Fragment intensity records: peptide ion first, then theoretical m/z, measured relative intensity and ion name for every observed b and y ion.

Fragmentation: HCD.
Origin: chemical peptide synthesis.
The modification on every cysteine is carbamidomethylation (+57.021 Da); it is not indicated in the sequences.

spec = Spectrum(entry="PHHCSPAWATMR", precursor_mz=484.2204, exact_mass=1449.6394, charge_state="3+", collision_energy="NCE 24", peak_mz=[175.119, 235.119, 239.626, 266.608, 306.159, 310.124, 332.665, 358.650, 372.178, 394.169, 407.207, 416.710, 460.226, 478.244, 487.208, 522.727, 532.208, 608.771, 619.241, 664.324, 677.301, 735.361, 787.330, 832.413, 973.410], relInt=[58, 79, 18, 29, 54, 217, 221, 238, 66, 625, 539, 438, 99, 999, 583, 218, 46, 48, 216, 636, 64, 130, 317, 126, 21], ion=["y1", "b2", "y4(2+)", "b4(2+)", "y2", "b5(2+)", "y5(2+)", "b6(2+)", "b3", "b7(2+)", "y3", "y7(2+)", "y8(2+)", "y4", "b8(2+)", "b9(2+)", "b4", "y10(2+)", "b5", "y5", "y11(2+)", "y6", "b7", "y7", "b8"])

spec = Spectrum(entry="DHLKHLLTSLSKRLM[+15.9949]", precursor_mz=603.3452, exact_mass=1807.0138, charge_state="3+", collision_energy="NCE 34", peak_mz=[166.053, 253.093, 279.137, 282.170, 316.169, 325.686, 366.177, 372.711, 382.228, 425.744, 429.253, 435.238, 476.268, 479.777, 494.272, 523.293, 532.810, 563.333, 579.835, 589.352, 623.351, 631.331, 650.365, 657.882, 721.929, 744.415, 763.449, 765.449, 778.471, 850.482, 857.499, 951.529, 1045.579, 1064.613, 1177.697], relInt=[107, 999, 40, 10, 29, 66, 308, 295, 72, 122, 285, 69, 189, 103, 58, 133, 97, 130, 42, 71, 20, 41, 526, 302, 280, 151, 187, 28, 236, 310, 57, 428, 19, 127, 37], ion=["y1", "b2", "y2", "y4(2+)", "b5(2+)", "y5(2+)", "b3", "b6(2+)", "y6(2+)", "y7(2+)", "b7(2+)", "y3", "y8(2+)", "b8(2+)", "b4", "b9(2+)", "y9(2+)", "y4", "b10(2+)", "y10(2+)", "b11(2+)", "b5", "y5", "y11(2+)", "y12(2+)", "b6", "y6", "b13(2+)", "y13(2+)", "y7", "b7", "y8", "b9", "y9", "y10"])

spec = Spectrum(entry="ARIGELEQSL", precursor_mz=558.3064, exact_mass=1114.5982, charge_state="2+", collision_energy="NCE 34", peak_mz=[132.102, 219.134, 228.146, 320.692, 341.230, 347.193, 385.214, 398.251, 492.759, 527.294, 640.378, 769.420, 897.479, 984.511], relInt=[308, 411, 53, 40, 16, 22, 67, 24, 42, 419, 481, 999, 477, 101], ion=["y1", "y2", "b2", "b6(2+)", "b3", "y3", "b7(2+)", "b4", "b9(2+)", "b5", "b6", "b7", "b8", "b9"])

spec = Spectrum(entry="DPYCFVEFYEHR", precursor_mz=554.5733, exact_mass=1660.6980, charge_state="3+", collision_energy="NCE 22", peak_mz=[156.593, 175.119, 213.087, 302.646, 312.178, 440.701, 441.220, 490.235, 536.181, 563.769, 604.284, 643.785, 683.249, 725.316, 744.300, 751.352, 773.843, 782.318, 880.395, 911.360, 979.463, 1058.429], relInt=[44, 84, 252, 141, 126, 128, 246, 146, 93, 481, 330, 884, 137, 999, 24, 223, 58, 151, 152, 202, 20, 79], ion=["y2(2+)", "y1", "b2", "y4(2+)", "y2", "y6(2+)", "y3", "y7(2+)", "b4", "y8(2+)", "y4", "y9(2+)", "b5", "y10(2+)", "b11(2+)", "y5", "y11(2+)", "b6", "y6", "b7", "y7", "b8"])

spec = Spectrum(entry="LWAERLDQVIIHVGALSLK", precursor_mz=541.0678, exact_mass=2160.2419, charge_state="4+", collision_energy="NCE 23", peak_mz=[147.113, 300.171, 344.224, 371.208, 412.753, 442.735, 469.295, 492.277, 525.300, 525.837, 556.298, 575.371, 588.372, 597.688, 621.367, 639.401, 683.393, 687.440, 696.914, 737.912, 824.499, 937.583, 951.533, 1111.589, 1224.674], relInt=[3, 139, 3, 11, 17, 3, 8, 15, 7, 13, 3, 11, 27, 40, 999, 7, 267, 22, 7, 3, 13, 8, 3, 2, 2], ion=["y1", "b2", "y7(2+)", "b3", "y8(2+)", "b7(2+)", "y9(2+)", "b12(3+)", "b13(3+)", "y10(2+)", "b9(2+)", "y11(2+)", "y6", "y16(3+)", "y17(3+)", "y12(2+)", "y18(3+)", "y7", "y13(2+)", "b12(2+)", "y8", "y9", "b17(2+)", "b9", "b10"])

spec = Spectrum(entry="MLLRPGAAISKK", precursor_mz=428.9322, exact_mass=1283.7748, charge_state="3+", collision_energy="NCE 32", peak_mz=[147.113, 238.166, 245.132, 257.662, 273.684, 275.208, 362.240, 370.218, 386.240, 464.290, 475.324, 514.317, 520.832, 546.361, 577.374, 617.398, 668.391, 674.420, 739.428, 771.472, 810.465, 923.549, 927.573, 1010.582], relInt=[237, 7, 93, 8, 13, 85, 144, 7, 25, 76, 47, 22, 999, 30, 844, 7, 13, 16, 33, 124, 41, 12, 5, 9], ion=["y1", "y4(2+)", "b2", "b4(2+)", "y5(2+)", "y2", "y3", "b7(2+)", "y8(2+)", "y9(2+)", "y4", "b4", "y10(2+)", "y5", "y11(2+)", "y6", "b6", "y7", "b7", "y8", "b8", "b9", "y9", "b10"])

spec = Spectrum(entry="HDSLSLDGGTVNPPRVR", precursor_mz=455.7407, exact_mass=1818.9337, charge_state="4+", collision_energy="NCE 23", peak_mz=[175.119, 253.093, 270.624, 312.701, 313.523, 327.166, 340.125, 369.722, 384.680, 389.879, 413.190, 419.256, 427.574, 453.209, 456.585, 469.780, 498.291, 526.802, 540.241, 584.315, 624.394, 640.857, 653.325, 684.373, 738.437, 768.352], relInt=[18, 63, 23, 40, 5, 15, 42, 84, 23, 38, 18, 220, 17, 171, 40, 189, 290, 892, 524, 999, 19, 34, 138, 11, 7, 53], ion=["y1", "b2", "b5(2+)", "y5(2+)", "y8(3+)", "b6(2+)", "b3", "y6(2+)", "b7(2+)", "y11(3+)", "b8(2+)", "y7(2+)", "y12(3+)", "b4", "y13(3+)", "y8(2+)", "y9(2+)", "y10(2+)", "b5", "y11(2+)", "y5", "y12(2+)", "b6", "y13(2+)", "y6", "b7"])

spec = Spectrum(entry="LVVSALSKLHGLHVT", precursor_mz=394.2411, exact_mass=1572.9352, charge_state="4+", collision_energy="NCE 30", peak_mz=[110.071, 120.066, 213.160, 219.134, 332.182, 356.193, 392.568, 421.579, 452.772, 469.277, 496.288, 526.298, 552.830, 553.340, 588.348, 631.864, 663.357, 681.399, 776.441, 904.536, 991.568, 1104.652, 1105.673], relInt=[314, 88, 360, 191, 33, 296, 35, 64, 114, 47, 449, 265, 386, 234, 405, 999, 415, 77, 271, 93, 192, 35, 40], ion=["immonium H", "y1", "b2", "y2", "y6(2+)", "y3", "y11(3+)", "y12(3+)", "y8(2+)", "y4", "y9(2+)", "y5", "y10(2+)", "b11(2+)", "y11(2+)", "y12(2+)", "y6", "y13(2+)", "y7", "y8", "y9", "y10", "b11"])

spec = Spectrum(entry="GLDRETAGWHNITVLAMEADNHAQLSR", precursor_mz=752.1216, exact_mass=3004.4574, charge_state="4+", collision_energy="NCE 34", peak_mz=[171.113, 175.119, 262.151, 356.198, 375.235, 413.220, 442.241, 470.733, 493.738, 503.294, 506.252, 562.268, 570.773, 571.283, 574.331, 619.289, 636.294, 671.812, 672.331, 674.006, 675.831, 711.390, 726.355, 728.354, 743.368, 775.889, 777.888, 800.390, 811.385, 812.401, 825.433, 828.412, 832.431, 867.950, 884.954, 933.470, 940.460, 941.976, 986.469, 997.991, 1011.497, 1123.528, 1140.539, 1148.045, 1237.571, 1271.580, 1342.617, 1455.701, 1655.817], relInt=[25, 140, 128, 199, 125, 150, 12, 52, 31, 267, 125, 467, 107, 78, 527, 999, 129, 190, 139, 50, 296, 201, 229, 205, 98, 184, 77, 206, 16, 16, 201, 96, 179, 192, 41, 57, 184, 43, 472, 33, 192, 81, 137, 19, 22, 118, 117, 75, 14], ion=["b2", "y1", "y2", "y6(2+)", "y3", "y7(2+)", "b4", "y8(2+)", "b9(2+)", "y4", "y9(2+)", "b10(2+)", "y10(2+)", "b5", "y5", "b11(2+)", "y11(2+)", "y12(2+)", "b6", "y18(3+)", "b12(2+)", "y6", "b13(2+)", "y13(2+)", "b7", "b14(2+)", "y14(2+)", "b8", "b22(3+)", "y22(3+)", "y7", "y15(2+)", "b15(2+)", "b16(2+)", "y16(2+)", "b17(2+)", "y8", "y17(2+)", "b9", "b18(2+)", "y9", "b10", "y10", "b21(2+)", "b11", "y11", "y12", "y13", "y15"])

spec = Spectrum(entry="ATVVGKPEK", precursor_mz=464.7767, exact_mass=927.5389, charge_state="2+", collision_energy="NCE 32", peak_mz=[147.113, 173.092, 272.160, 373.208, 378.734, 558.325, 657.393, 756.461], relInt=[134, 315, 177, 620, 234, 635, 999, 382], ion=["y1", "b2", "b3", "y3", "y7(2+)", "y5", "y6", "y7"])

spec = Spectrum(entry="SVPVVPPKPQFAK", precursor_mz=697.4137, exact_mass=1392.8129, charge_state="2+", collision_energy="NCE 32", peak_mz=[147.113, 187.108, 218.150, 284.160, 365.218, 383.229, 408.242, 456.769, 482.297, 506.303, 590.330, 604.364, 718.425, 815.477, 912.530, 1011.599, 1110.667, 1207.720], relInt=[35, 33, 24, 53, 69, 74, 17, 255, 8, 81, 132, 318, 21, 118, 999, 119, 25, 75], ion=["y1", "b2", "y2", "b3", "y3", "b4", "y7(2+)", "y8(2+)", "b5", "y9(2+)", "y5", "y11(2+)", "y6", "y7", "y8", "y9", "y10", "y11"])

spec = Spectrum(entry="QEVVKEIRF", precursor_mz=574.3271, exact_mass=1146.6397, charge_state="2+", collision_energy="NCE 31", peak_mz=[166.086, 258.108, 346.708, 357.177, 435.271, 445.777, 491.788, 564.314, 692.409, 791.477, 890.546], relInt=[111, 465, 139, 294, 529, 221, 326, 598, 999, 912, 741], ion=["y1", "b2", "y5(2+)", "b3", "y3", "y7(2+)", "b8(2+)", "y4", "y5", "y6", "y7"])